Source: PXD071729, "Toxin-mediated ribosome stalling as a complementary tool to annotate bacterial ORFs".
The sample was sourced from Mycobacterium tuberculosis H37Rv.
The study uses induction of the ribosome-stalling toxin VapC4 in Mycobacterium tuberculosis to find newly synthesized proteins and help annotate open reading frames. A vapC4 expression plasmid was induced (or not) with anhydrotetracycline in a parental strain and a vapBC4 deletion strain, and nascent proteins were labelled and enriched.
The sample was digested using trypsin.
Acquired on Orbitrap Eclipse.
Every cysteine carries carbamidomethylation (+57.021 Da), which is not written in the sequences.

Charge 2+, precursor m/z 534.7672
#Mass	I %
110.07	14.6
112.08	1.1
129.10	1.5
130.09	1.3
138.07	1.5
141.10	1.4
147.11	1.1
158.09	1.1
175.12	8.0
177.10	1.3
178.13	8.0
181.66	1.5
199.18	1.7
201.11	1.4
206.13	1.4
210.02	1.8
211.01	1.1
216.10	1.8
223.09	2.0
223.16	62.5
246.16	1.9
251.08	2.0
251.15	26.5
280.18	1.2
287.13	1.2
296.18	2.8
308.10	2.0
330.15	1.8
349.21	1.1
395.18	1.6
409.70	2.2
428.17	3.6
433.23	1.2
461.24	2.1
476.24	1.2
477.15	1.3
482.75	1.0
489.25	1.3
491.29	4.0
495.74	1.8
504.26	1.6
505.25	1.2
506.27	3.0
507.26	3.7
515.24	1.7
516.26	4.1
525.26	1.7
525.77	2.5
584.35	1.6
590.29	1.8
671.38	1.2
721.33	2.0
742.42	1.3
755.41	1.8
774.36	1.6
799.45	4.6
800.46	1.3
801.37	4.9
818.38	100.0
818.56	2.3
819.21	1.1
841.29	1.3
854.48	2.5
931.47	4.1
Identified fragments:
m/z 818.38: y7
m/z 223.16: a2
m/z 251.15: b2
m/z 110.07: H immonium
m/z 175.12: y1
m/z 931.47: y8
m/z 525.77: precursor-H2O²⁺
m/z 409.70: y7²⁺
m/z 461.24: b4-H2O
m/z 721.33: y6
m/z 216.10: internal TN
m/z 330.15: internal PMT
m/z 590.29: y5
m/z 489.25: y4
m/z 287.13: y2-NH3
m/z 158.09: y1-NH3
Plausible peptides:
* HIPMTNAER, 0.99
Taxon: Mycobacterium tuberculosis; Residues the ladder does not order: N6-E8